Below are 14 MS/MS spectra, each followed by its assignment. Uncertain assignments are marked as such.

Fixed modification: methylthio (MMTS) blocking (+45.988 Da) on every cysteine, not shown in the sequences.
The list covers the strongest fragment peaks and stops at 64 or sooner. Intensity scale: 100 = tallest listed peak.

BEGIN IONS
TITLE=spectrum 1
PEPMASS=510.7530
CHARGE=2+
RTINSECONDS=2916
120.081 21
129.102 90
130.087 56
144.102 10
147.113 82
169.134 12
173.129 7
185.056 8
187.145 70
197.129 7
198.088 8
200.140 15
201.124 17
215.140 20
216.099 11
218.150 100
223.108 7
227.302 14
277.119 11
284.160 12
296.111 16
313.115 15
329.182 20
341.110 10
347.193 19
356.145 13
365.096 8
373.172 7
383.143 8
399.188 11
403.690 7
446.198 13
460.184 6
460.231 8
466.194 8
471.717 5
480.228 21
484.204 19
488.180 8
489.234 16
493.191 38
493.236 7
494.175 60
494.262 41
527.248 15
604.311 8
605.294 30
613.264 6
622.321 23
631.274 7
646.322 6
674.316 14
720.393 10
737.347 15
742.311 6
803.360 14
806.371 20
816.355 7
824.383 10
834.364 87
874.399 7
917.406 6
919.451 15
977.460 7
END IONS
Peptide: TLS[Dehydrated]DQFEAK [high]
Chemical formula: C45H69N11O16
Explained intensity: 63%
Ion assignments:
* 218.150 = y2
* 129.102 = y1-H2O
* 147.113 = y1
* 187.145 = a2
* 130.087 = y1-NH3
* 494.262 = y4
* 605.294 = y5-NH3
* 622.321 = y5
* 120.081 = immonium F
* 215.140 = b2
* 806.371 = y7
* 329.182 = y3-H2O
* 347.193 = y3
* 201.124 = y2-NH3
* 737.347 = y6
* 527.248 = b5
* 200.140 = y2-H2O
* 919.451 = y8
* 313.115 = int. S[Dehydrated]DQ
* 803.360 = b7
* 674.316 = b6
* 284.160 = b3
* 399.188 = b4
* 277.119 = int. FE
* 604.311 = y5-H2O
* 185.056 = int. S[Dehydrated]D
* 460.231 = y8++
* 197.129 = b2-H2O
* 874.399 = b8
* 403.690 = y7++
* 460.184 = int. S[Dehydrated]DQF
* 646.322 = a6

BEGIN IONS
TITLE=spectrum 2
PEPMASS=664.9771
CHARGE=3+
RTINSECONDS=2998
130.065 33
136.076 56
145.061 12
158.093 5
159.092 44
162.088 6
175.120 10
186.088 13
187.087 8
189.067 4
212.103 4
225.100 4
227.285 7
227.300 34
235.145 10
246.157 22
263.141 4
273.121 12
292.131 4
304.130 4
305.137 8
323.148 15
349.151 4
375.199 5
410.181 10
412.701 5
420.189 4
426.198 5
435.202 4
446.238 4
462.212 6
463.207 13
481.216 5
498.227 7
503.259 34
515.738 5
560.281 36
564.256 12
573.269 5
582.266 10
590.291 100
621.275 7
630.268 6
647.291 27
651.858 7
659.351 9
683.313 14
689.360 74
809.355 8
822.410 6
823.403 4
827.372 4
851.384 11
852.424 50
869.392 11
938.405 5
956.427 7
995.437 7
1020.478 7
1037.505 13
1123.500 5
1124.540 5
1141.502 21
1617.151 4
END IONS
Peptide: NAHSATTWSGQYVSGAEAR [moderate]
Ion assignments:
* 590.291 = y6
* 689.360 = y7
* 136.076 = immonium Y
* 852.424 = y8
* 159.092 = immonium W
* 503.259 = y5
* 246.157 = y2
* 1141.502 = b11
* 323.148 = b3
* 683.313 = b7
* 186.088 = b2
* 1037.505 = y10
* 463.207 = b5-H2O
* 564.256 = b6-H2O
* 273.121 = int. SGQ
* 145.061 = int. SG
* 851.384 = b8-H2O
* 869.392 = b8
* 175.120 = y1
* 582.266 = b6
* 235.145 = int. YV-CO
* 410.181 = b4
* 305.137 = b3-H2O
* 498.227 = b10-H2O++
* 1020.478 = y10-NH3
* 956.427 = b9
* 995.437 = b10-H2O
* 426.198 = b8-H2O++
* 481.216 = b5
* 1124.540 = y11
* 158.093 = a2
* 1123.500 = b11-H2O
* 573.269 = y6-NH3
* 375.199 = y3
* 446.238 = y4
* 225.100 = int. HS
* 292.131 = int. QY
* 263.141 = int. YV
* 349.151 = int. GQY
* 435.202 = b8++

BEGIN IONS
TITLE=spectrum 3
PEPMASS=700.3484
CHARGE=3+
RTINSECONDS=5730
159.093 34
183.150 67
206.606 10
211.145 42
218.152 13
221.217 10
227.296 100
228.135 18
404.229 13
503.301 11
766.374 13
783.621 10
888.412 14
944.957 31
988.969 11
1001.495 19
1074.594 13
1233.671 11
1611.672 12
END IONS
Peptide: PLLEDLDRDAEVDDVWAK [high]
Chemical formula: C92H143N23O33
Explained intensity: 57%
Ion assignments:
* 183.150 = a2
* 211.145 = b2
* 159.093 = immonium W
* 944.957 = y16++
* 1001.495 = y17++
* 888.412 = y15++
* 766.374 = y13++
* 404.229 = y3
* 218.152 = y2
* 503.301 = y4

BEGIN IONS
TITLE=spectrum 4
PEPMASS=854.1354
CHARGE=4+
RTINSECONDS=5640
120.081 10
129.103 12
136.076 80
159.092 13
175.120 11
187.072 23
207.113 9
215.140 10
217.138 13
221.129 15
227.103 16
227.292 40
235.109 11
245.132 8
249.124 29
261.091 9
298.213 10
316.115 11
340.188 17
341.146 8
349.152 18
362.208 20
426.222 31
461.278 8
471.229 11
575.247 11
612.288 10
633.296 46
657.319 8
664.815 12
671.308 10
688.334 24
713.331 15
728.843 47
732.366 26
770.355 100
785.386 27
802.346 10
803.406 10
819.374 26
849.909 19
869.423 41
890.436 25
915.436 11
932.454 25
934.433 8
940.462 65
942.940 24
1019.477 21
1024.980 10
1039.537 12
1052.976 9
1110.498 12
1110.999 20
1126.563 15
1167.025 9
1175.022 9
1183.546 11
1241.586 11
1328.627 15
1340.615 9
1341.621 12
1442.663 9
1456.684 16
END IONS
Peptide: YANPEIMIMEN[Deamidated]GYGEELGASDSVAVGTADHNR via the M+2 peak [high]
Chemical formula: C143H219N39O54S2
Explained intensity: 71%
Ion assignments:
* 770.355 = y7
* 136.076 = immonium Y
* 940.462 = y9
* 728.843 = y15++
* 869.423 = y8
* 426.222 = y3
* 785.386 = y16++
* 819.374 = b7
* 932.454 = b8
* 942.940 = y19++
* 688.334 = b6
* 187.072 = int. GE
* 1110.999 = y22++ isotope
* 849.909 = y17++
* 349.152 = b3
* 340.188 = int. PEI
* 1456.684 = y15
* 227.103 = int. PE
* 1126.563 = y11
* 1328.627 = y13
* 713.331 = y6
* 217.138 = int. IM-CO
* 1110.498 = y22++
* 1039.537 = y10
* 664.815 = y13++
* 575.247 = b5
* 235.109 = b2
* 316.115 = int. GEE
* 175.120 = y1
* 471.229 = int. PEIM
* 1241.586 = y12
* 915.436 = b8-NH3
* 671.308 = b6-NH3
* 802.346 = b7-NH3
* 612.288 = y5
* 1175.022 = y23++
* 207.113 = a2
* 1052.976 = y21++
* 261.091 = int. ME
* 934.433 = y19-NH3++
* 341.146 = int. NPE
* 245.132 = int. IM

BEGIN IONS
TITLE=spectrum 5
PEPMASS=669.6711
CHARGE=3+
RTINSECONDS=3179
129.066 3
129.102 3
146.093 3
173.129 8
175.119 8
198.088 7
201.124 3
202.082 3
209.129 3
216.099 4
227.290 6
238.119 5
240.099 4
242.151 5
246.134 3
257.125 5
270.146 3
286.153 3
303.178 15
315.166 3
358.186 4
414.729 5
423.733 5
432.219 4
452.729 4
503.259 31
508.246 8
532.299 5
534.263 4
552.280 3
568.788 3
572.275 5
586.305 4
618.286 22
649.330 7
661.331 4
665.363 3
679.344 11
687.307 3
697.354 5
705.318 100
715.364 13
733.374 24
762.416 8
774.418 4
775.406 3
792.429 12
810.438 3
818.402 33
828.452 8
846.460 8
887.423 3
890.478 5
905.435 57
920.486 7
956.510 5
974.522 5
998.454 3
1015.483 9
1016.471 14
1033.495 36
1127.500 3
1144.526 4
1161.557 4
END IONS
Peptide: K[Hex]QISNLQQSISDAEQR [high]
Chemical formula: C81H139N25O34
Explained intensity: 80%
Organism: Homo sapiens
Ion assignments:
* 705.318 = y6
* 905.435 = y8
* 1033.495 = y9
* 818.402 = y7
* 503.259 = y4
* 733.374 = b5
* 618.286 = y5
* 303.178 = y2
* 1016.471 = y9-NH3
* 715.364 = b5-H2O
* 1015.483 = y9-H2O
* 173.129 = int. IS-CO
* 846.460 = b6
* 175.119 = y1
* 508.246 = y9-H2O++
* 828.452 = b6-H2O
* 198.088 = int. QS-H2O
* 257.125 = int. QQ
* 242.151 = int. QI
* 423.733 = b6++
* 572.275 = y10-H2O++
* 956.510 = b7-H2O
* 532.299 = b3
* 974.522 = b7
* 414.729 = b6-H2O++
* 586.305 = b9-H2O++
* 1161.557 = y10
* 432.219 = y3
* 1144.526 = y10-NH3
* 216.099 = int. QS
* 358.186 = b5-H2O++
* 201.124 = int. IS
* 887.423 = y8-H2O
* 315.166 = int. ISN
* 202.082 = int. SN
* 286.153 = y2-NH3
* 687.307 = y6-H2O

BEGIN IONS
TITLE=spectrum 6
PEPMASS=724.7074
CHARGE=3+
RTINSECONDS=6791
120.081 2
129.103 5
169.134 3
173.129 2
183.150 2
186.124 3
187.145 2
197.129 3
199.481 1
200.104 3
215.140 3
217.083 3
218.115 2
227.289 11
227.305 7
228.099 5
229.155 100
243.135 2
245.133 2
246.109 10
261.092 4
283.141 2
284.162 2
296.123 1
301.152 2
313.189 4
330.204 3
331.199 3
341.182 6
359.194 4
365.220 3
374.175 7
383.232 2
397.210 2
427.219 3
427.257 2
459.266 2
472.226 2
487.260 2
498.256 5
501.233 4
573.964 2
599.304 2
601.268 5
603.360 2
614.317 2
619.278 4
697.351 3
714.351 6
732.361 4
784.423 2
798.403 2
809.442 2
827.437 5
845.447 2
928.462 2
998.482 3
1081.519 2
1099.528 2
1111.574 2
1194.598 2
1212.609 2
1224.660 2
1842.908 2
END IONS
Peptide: SGTIMELLAEDGKPVSVDTPL [high]
Chemical formula: C94H158N22O34S
Explained intensity: 72%
Ion assignments:
* 229.155 = y2
* 246.109 = b3
* 374.175 = int. IME
* 341.182 = b4-H2O
* 714.351 = b7-H2O
* 228.099 = b3-H2O
* 601.268 = b6-H2O
* 498.256 = int. PVSVD
* 732.361 = b7
* 261.092 = int. ME
* 359.194 = b4
* 619.278 = b6
* 330.204 = y3
* 169.134 = int. PV-CO
* 186.124 = int. GK
* 331.199 = a4
* 197.129 = int. PV
* 215.140 = int. TI
* 217.083 = int. DT
* 427.219 = y4-H2O
* 284.162 = int. PVS
* 487.260 = int. IMEL
* 599.304 = int. PVSVDT
* 809.442 = y8-H2O
* 218.115 = a3
* 187.145 = int. TI-CO
* 472.226 = b5-H2O
* 383.232 = int. PVSV
* 1842.908 = b18
* 245.133 = int. IM
* 427.257 = int. ELLA
* 243.135 = int. EL
* 845.447 = b8
* 301.152 = int. DGK

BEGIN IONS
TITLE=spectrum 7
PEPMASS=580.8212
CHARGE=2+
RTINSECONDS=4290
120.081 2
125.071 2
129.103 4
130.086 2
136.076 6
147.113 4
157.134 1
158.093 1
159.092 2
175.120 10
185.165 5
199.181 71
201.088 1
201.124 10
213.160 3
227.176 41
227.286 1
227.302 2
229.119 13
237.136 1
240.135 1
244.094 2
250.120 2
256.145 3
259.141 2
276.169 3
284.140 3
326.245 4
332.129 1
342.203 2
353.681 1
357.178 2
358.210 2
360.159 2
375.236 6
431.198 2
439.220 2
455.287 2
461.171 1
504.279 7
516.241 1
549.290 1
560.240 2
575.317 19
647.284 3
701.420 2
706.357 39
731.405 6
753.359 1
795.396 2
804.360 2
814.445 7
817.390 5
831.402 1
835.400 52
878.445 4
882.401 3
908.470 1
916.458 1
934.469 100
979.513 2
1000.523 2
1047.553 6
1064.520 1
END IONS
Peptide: LIVEMAEVTR [very high]
Chemical formula: C50H89N13O16S
Explained intensity: 83%
Ion assignments:
* 934.469 = y8
* 199.181 = a2
* 835.400 = y7
* 227.176 = b2
* 706.357 = y6
* 575.317 = y5
* 229.119 = int. VE
* 175.120 = y1
* 201.124 = int. VT
* 504.279 = y4
* 1047.553 = y9
* 375.236 = y3
* 817.390 = y7-H2O
* 185.165 = int. IV-CO
* 326.245 = b3
* 276.169 = y2
* 213.160 = int. IV
* 360.159 = int. VEM
* 455.287 = b4
* 358.210 = y3-NH3
* 259.141 = y2-NH3
* 431.198 = int. VEMA
* 342.203 = int. IVE
* 332.129 = int. EMA
* 158.093 = y1-NH3
* 461.171 = int. EMAE
* 916.458 = y8-H2O
* 353.681 = y6++
* 201.088 = int. AE

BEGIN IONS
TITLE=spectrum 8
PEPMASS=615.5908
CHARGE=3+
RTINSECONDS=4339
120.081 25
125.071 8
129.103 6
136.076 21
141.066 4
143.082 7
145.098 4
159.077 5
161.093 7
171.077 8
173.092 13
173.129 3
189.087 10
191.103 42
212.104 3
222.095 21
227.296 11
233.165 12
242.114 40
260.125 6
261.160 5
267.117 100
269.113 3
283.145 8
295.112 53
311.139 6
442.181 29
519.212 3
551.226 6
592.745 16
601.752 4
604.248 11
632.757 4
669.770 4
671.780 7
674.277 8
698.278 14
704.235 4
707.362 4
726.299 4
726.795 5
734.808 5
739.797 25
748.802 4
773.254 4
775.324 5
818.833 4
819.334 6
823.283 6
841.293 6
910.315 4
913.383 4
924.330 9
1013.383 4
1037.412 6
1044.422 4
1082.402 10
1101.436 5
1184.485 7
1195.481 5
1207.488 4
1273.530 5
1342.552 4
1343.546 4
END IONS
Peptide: MYFLTAHHCGMGTASTA [high]
Chemical formula: C78H117N21O23S4
Explained intensity: 61%
Organism: Achromobacter lyticus
Ion assignments:
* 267.117 = a2
* 295.112 = b2
* 191.103 = y2
* 442.181 = b3
* 739.797 = b13-H2O++
* 120.081 = immonium F
* 136.076 = immonium Y
* 698.278 = b12++
* 173.092 = y2-H2O
* 233.165 = int. FL-CO
* 604.248 = b10++
* 189.087 = int. ST
* 283.145 = int. YF-CO
* 171.077 = int. ST-H2O
* 161.093 = int. ST-CO
* 311.139 = int. YF
* 819.334 = b15-H2O++ isotope
* 260.125 = y3-H2O
* 261.160 = int. FL
* 159.077 = int. GT
* 748.802 = b13++
* 669.770 = b11++
* 818.833 = b15-H2O++
* 1207.488 = b10
* 141.066 = int. GT-H2O

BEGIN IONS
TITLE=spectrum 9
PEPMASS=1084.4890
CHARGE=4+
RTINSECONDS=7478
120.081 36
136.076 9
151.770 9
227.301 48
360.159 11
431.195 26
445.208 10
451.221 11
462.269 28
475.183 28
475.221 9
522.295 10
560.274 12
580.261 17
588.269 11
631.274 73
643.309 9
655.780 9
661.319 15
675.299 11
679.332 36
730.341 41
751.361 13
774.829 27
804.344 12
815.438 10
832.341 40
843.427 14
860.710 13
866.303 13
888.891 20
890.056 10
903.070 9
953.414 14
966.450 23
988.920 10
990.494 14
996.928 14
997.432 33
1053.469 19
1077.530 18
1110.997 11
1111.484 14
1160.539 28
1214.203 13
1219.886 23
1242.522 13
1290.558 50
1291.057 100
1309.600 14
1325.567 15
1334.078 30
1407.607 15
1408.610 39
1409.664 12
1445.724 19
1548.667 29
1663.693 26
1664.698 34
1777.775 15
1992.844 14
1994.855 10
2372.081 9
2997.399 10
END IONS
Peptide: VSSYLEPPSYADVIFSPFDDISEIN[Deamidated]GSEDGHSQSSDSLSR [high]
Chemical formula: C187H276N46O73
Explained intensity: 66%
Ion assignments:
* 1291.057 = y24++ isotope
* 631.274 = int. PPSYAD
* 1290.558 = y24++
* 832.341 = y16++
* 679.332 = b6
* 120.081 = immonium F
* 1664.698 = y16 isotope
* 997.432 = y19++ isotope
* 1334.078 = y25++
* 1548.667 = y15
* 1160.539 = y11
* 462.269 = y4
* 475.183 = int. PFDD
* 774.829 = y15++
* 1663.693 = y16
* 966.450 = y9
* 888.891 = y17++
* 1053.469 = y20++
* 1407.607 = y26++
* 661.319 = b6-H2O
* 1325.567 = y25-NH3++
* 996.928 = y19++
* 953.414 = y18++
* 1309.600 = b12
* 1992.844 = y19
* 751.361 = y7
* 860.710 = y24+++
* 560.274 = y5-NH3
* 588.269 = int. PFDDI
* 675.299 = int. PFDDIS
* 360.159 = int. PFD
* 451.221 = int. SSYL
* 1110.997 = y21++
* 445.208 = int. PPSY
* 136.076 = immonium Y
* 475.221 = y9-NH3++

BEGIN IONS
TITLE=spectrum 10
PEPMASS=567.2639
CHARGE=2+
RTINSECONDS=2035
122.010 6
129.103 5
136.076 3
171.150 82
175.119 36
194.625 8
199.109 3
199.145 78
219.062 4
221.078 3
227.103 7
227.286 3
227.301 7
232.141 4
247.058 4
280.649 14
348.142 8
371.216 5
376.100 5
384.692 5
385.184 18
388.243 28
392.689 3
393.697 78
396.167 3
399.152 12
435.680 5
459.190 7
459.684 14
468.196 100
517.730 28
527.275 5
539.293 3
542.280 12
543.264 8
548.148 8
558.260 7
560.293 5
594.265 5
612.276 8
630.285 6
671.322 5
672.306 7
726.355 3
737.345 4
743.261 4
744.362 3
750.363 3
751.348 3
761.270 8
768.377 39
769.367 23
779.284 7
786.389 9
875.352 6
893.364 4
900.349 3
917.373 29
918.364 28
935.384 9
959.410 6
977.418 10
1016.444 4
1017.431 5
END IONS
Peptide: VVCPEGDGRR [very high]
Chemical formula: C44H76N16O15S2
Explained intensity: 84%
Organism: Achromobacter lyticus
Ion assignments:
* 468.196 = y8++
* 171.150 = a2
* 393.697 = y7++
* 199.145 = b2
* 768.377 = y7-H2O
* 175.119 = y1
* 917.373 = y8-H2O
* 918.364 = y8-NH3
* 517.730 = y9++
* 388.243 = y3
* 769.367 = y7-NH3
* 385.184 = y7-NH3++
* 280.649 = y5++
* 459.684 = y8-NH3++
* 399.152 = int. PEGD
* 542.280 = y5-H2O
* 935.384 = y8
* 786.389 = y7
* 612.276 = int. PEGDGR
* 348.142 = b3
* 543.264 = y5-NH3
* 459.190 = y8-H2O++
* 227.103 = int. PE
* 672.306 = y6-NH3
* 558.260 = prec-H2O++
* 959.410 = b9
* 384.692 = y7-H2O++
* 671.322 = y6-H2O
* 1017.431 = y9-NH3
* 560.293 = y5
* 376.100 = int. CPE
* 371.216 = y3-NH3
* 219.062 = int. CP-CO
* 1016.444 = y9-H2O
* 247.058 = int. CP
* 199.109 = int. PE-CO

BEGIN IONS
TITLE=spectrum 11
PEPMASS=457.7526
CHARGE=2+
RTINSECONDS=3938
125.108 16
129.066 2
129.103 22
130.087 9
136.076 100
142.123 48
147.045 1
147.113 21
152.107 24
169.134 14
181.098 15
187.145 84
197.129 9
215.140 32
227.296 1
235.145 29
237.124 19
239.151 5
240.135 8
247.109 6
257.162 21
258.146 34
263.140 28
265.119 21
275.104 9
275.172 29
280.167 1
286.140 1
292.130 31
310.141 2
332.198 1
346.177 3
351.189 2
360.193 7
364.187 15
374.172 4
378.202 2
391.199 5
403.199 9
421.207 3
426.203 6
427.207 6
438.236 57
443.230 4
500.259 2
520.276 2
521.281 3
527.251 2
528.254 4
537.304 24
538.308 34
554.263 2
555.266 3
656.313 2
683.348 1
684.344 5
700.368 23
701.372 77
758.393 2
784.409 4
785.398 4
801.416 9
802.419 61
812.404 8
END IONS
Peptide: LTYVYQK [very high]
Chemical formula: C44H67N9O12
Explained intensity: 63%
Ion assignments:
* 136.076 = immonium Y
* 187.145 = a2
* 438.236 = y3
* 258.146 = y2-NH3
* 215.140 = b2
* 292.130 = int. YQ
* 235.145 = int. YV-CO
* 275.172 = y2
* 263.140 = int. YV
* 537.304 = y4
* 700.368 = y5
* 129.103 = y1-H2O
* 257.162 = y2-H2O
* 147.113 = y1
* 265.119 = int. TY
* 237.124 = int. TY-CO
* 364.187 = int. TYV
* 130.087 = y1-NH3
* 801.416 = y6
* 197.129 = b2-H2O
* 360.193 = b3-H2O
* 247.109 = int. TY-H2O
* 426.203 = int. YVY
* 391.199 = int. VYQ
* 421.207 = y3-NH3
* 346.177 = int. TYV-H2O
* 527.251 = int. TYVY
* 554.263 = int. YVYQ
* 378.202 = b3
* 520.276 = y4-NH3
* 683.348 = y5-NH3

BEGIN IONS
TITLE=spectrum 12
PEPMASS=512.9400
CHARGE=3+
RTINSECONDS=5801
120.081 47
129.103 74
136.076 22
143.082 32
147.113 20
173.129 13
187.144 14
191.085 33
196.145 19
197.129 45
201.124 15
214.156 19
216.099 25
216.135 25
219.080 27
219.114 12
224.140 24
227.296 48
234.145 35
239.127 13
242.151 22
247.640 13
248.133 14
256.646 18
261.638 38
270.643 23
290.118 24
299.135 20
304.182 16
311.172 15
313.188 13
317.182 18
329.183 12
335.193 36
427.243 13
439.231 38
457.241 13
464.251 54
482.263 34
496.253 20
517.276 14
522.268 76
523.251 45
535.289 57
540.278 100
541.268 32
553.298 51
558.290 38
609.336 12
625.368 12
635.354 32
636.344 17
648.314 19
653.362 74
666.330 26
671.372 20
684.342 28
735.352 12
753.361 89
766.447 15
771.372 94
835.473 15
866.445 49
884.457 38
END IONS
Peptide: QLSQT[Dehydrated]LISMAFTSK [moderate]; else QLSQTLIS[Dehydrated]MAFTSK [very low]
Ion assignments, assuming the first:
* 540.278 = b5
* 771.372 = y7
* 753.361 = y7-H2O
* 522.268 = b5-H2O
* 653.362 = b6
* 129.103 = y1-H2O
* 535.289 = y5-H2O
* 464.251 = y4-H2O
* 553.298 = y5
* 866.445 = y8-H2O
* 120.081 = immonium F
* 197.129 = int. T[Dehydrated]L
* 523.251 = b5-NH3
* 884.457 = y8
* 439.231 = b4-H2O
* 335.193 = y3
* 234.145 = y2
* 482.263 = y4
* 191.085 = int. SM-CO
* 635.354 = b6-H2O
* 684.342 = y6
* 219.080 = int. SM
* 666.330 = y6-H2O
* 216.135 = y2-H2O
* 216.099 = int. SQ
* 290.118 = int. SMA
* 224.140 = b2-H2O
* 242.151 = b2
* 147.113 = y1
* 299.135 = int. SQT[Dehydrated]
* 214.156 = a2
* 317.182 = y3-H2O
* 311.172 = b3-H2O
* 201.124 = int. LS
* 766.447 = b7
* 835.473 = b8-H2O
* 457.241 = b4
* 173.129 = int. LS-CO
* 219.114 = int. AF
* 329.183 = b3
* 625.368 = a6

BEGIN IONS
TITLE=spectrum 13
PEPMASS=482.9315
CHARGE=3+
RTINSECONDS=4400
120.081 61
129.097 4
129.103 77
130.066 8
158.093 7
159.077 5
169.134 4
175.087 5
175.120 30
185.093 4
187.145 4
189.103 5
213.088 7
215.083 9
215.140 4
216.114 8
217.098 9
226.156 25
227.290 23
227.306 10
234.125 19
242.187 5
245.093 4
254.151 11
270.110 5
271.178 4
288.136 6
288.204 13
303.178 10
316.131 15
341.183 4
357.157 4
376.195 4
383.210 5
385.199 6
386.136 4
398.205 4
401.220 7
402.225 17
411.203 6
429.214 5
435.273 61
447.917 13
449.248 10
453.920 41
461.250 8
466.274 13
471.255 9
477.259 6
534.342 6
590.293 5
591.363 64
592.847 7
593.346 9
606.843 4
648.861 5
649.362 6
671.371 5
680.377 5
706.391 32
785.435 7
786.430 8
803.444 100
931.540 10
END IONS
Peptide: N[Ammonia-loss]FGTIKPDGVFLR [moderate]
Ion assignments:
* 803.444 = y7
* 591.363 = y5
* 435.273 = y3
* 120.081 = immonium F
* 706.391 = y6
* 175.120 = y1
* 226.156 = int. KP
* 402.225 = y7++
* 466.274 = y8++
* 288.204 = y2
* 931.540 = y8
* 593.346 = y11-H2O++ isotope
* 217.098 = a2
* 785.435 = y7-H2O
* 213.088 = int. PD
* 592.847 = y11-H2O++
* 158.093 = y1-NH3
* 477.259 = prec-NH3+++
* 534.342 = y4
* 270.110 = int. PDG
* 159.077 = int. GT
* 242.187 = int. IK
* 187.145 = int. TI-CO
* 271.178 = y2-NH3
* 245.093 = b2
* 185.093 = int. PD-CO
* 215.140 = int. TI
* 341.183 = int. KPD
* 398.205 = int. KPDG
* 386.136 = b4-NH3

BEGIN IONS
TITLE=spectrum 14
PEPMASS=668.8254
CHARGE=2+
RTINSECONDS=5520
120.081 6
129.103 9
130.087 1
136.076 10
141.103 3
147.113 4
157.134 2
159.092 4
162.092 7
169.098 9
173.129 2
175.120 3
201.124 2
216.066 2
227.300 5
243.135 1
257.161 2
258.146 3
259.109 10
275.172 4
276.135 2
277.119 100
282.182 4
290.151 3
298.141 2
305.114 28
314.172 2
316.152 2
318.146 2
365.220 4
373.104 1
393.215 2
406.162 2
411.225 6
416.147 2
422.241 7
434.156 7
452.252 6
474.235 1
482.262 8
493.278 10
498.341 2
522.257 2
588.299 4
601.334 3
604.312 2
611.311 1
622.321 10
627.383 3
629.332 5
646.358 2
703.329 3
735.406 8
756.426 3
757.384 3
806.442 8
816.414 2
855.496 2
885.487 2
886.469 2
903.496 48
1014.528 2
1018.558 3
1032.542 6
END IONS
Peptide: [Delta:H(2)C(2)]-DYEPAIEAFQK [moderate]
Ion assignments:
* 277.119 = a2
* 903.496 = y8
* 305.114 = b2
* 136.076 = immonium Y
* 493.278 = y4
* 622.321 = y5
* 169.098 = int. PA
* 129.103 = y1-H2O
* 735.406 = y6
* 482.262 = int. PAIEA
* 806.442 = y7
* 434.156 = b3
* 422.241 = y3
* 452.252 = y8++
* 411.225 = int. EPAI
* 1032.542 = y9
* 120.081 = immonium F
* 629.332 = int. PAIEAF
* 275.172 = y2
* 147.113 = y1
* 282.182 = int. PAI
* 141.103 = int. PA-CO
* 258.146 = y2-NH3
* 1014.528 = y9-H2O
* 406.162 = a3
* 257.161 = y2-H2O
* 276.135 = int. FQ
* 314.172 = int. AIE
* 298.141 = int. EPA
* 885.487 = y8-H2O
* 416.147 = b3-H2O
* 886.469 = y8-NH3
* 604.312 = y5-H2O
* 130.087 = y1-NH3
* 243.135 = int. IE

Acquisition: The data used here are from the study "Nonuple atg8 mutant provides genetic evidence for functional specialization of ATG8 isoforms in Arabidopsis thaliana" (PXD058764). The biological material was derived from Arabidopsis thaliana. Conditions of this sample: strain: Col-0; material: seedlings, 7-day-old; extract: streptavidin pull-down of biotinylated proteins, on-bead trypsin digest. Enzyme: trypsin. Spectra were acquired by HCD fragmentation; the instrument was Orbitrap Exploris 480.